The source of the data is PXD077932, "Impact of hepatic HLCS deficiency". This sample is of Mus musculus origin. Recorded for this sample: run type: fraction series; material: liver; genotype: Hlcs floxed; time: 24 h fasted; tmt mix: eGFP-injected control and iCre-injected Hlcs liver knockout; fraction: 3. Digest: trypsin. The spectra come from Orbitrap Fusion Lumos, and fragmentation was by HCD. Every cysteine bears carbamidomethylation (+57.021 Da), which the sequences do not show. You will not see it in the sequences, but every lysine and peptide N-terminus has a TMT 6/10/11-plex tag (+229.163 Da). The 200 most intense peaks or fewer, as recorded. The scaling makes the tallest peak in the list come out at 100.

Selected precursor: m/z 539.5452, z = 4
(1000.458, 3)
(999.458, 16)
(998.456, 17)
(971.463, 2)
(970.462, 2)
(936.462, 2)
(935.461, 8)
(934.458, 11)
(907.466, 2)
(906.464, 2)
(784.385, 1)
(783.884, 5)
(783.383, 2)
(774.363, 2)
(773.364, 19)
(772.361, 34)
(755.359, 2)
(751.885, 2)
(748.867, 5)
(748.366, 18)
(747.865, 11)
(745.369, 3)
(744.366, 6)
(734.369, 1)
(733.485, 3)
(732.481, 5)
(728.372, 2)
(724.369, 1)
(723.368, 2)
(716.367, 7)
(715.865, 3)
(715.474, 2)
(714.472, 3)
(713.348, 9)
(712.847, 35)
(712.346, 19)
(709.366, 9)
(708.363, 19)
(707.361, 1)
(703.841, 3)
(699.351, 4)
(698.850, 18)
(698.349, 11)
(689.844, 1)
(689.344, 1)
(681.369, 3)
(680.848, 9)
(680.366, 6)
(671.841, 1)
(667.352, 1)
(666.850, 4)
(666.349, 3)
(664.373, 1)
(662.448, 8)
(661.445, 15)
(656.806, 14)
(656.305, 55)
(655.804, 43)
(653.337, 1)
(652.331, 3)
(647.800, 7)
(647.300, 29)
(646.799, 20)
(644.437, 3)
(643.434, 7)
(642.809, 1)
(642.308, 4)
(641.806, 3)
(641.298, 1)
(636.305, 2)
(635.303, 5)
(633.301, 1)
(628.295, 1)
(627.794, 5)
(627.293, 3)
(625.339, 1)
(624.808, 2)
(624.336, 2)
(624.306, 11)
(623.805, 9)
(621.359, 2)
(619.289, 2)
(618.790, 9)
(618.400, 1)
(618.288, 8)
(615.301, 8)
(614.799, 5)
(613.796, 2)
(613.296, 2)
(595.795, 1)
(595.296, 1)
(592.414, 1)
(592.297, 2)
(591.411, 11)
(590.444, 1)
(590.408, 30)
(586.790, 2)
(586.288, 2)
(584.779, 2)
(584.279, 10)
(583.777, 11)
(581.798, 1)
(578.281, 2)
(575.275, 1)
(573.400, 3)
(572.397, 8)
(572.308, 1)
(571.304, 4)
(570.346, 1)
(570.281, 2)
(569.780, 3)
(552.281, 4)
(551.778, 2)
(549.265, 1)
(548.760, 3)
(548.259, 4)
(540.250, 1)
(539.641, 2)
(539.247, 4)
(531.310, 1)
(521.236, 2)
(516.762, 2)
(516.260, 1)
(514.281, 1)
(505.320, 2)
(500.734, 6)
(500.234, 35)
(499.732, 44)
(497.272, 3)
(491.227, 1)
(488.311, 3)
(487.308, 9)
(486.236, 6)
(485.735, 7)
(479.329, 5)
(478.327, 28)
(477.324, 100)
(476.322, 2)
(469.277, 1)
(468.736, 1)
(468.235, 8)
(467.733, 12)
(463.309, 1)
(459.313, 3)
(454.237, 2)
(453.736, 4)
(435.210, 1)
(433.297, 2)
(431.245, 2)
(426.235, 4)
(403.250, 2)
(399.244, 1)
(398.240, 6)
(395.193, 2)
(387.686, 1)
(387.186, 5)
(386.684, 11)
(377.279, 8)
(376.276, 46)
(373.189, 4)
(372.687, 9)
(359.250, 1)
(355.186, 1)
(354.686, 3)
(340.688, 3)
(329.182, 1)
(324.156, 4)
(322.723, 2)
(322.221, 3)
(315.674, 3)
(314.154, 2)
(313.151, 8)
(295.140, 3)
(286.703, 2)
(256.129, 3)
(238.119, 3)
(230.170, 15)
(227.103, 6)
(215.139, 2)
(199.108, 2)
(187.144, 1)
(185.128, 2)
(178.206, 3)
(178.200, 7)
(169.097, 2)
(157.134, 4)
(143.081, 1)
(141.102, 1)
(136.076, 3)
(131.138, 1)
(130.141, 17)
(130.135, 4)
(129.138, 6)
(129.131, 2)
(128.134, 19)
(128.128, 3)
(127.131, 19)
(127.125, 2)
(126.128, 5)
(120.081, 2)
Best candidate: SNM[Oxidation]GHPEPASGLAALTK [99%]
Modifications: oxidation on M3; Molecular formula: C87[13C]8H157N23[15N]2O29S; Theoretical neutral mass: 2154.1509 Da; Share of listed intensity explained: 73%; From protein: Fatty acid synthase (Fasn, P19096); Residues: 327-343; Neutral mass: 2154.152 Da; Order taken from the database: S1-N2
Peak identities: 376.276 y1 +K, 477.324 y2 +T, 590.408 y3 +L, 661.445 y4 +A, 732.481 y5 +A, 431.245 b2 +SN, 578.281 b3 +M[Oxidation], 635.303 b4 +G, 772.361 b5 +H, 386.684 b5++, 435.210 b6++ +P, 998.456 b7 +E, 499.732 b7++, 548.259 b8++ +P, 583.777 b9++ +A, 627.293 b10++ +S, 655.804 b11++ +G, 712.346 b12++ +L, 747.865 b13++ +A, 783.383 b14++ +A, 359.250 y1-NH3, 459.313 y2-H2O, 572.397 y3-H2O, 286.703 y3-H2O++, 643.434 y4-H2O, 322.221 y4-H2O++, 714.472 y5-H2O, 514.281 b3-CH4SO, 571.304 b4-CH4SO, 708.363 b5-CH4SO, 934.458 b7-CH4SO, 646.799 b11-H2O++, 403.250 a2, 744.366 a5, 970.462 a7, 141.102 internal PA-CO, 143.081 internal AA, 157.134 internal LA-CO, 169.097 internal PA, 185.128 internal LA, 187.144 internal LT-CO, 199.108 internal PE-CO, 215.139 internal LT, 227.103 internal PE, 238.119 internal PAS-H2O, 256.129 internal PAS, 313.151 internal PASG, 324.156 internal PEP, 329.182 internal ASGL, 395.193 internal PEPA, 426.235 internal PASGL, 497.272 internal PASGLA, 539.247 internal PEPASG, 230.170 whole tag, 126.128 reporter ion, 127.125 reporter ion, 127.131 reporter ion, 128.128 reporter ion, 128.134 reporter ion, 129.131 reporter ion, 129.138 reporter ion, 130.135 reporter ion, 130.141 reporter ion, 131.138 reporter ion, 314.154 internal PASG iso1, 322.723 y4-H2O++ iso1, 377.279 y1 iso1, 387.186 b5++ iso1, 387.686 b5++ iso2, 478.327 y2 iso1, 479.329 y2 iso2, 500.234 b7++ iso1, 500.734 b7++ iso2, 540.250 internal PEPASG iso1, 548.760 b8++ iso1, 549.265 b8++ iso2, 572.308 b4-CH4SO iso1, 573.400 y3-H2O iso1, 584.279 b9++ iso1, 584.779 b9++ iso2, 591.411 y3 iso1, 592.414 y3 iso2, 636.305 b4 iso1, 644.437 y4-H2O iso1, 647.300 b11-H2O++ iso1, 647.800 b11-H2O++ iso2, 656.305 b11++ iso1, 656.806 b11++ iso2, 662.448 y4 iso1, 709.366 b5-CH4SO iso1, 715.474 y5-H2O iso1, 733.485 y5 iso1, 745.369 a5 iso1, 748.366 b13++ iso1, 748.867 b13++ iso2, 773.364 b5 iso1, 774.363 b5 iso2, 935.461 b7-CH4SO iso1, 936.462 b7-CH4SO iso2, 971.463 a7 iso1, 999.458 b7 iso1, 1000.458 b7 iso2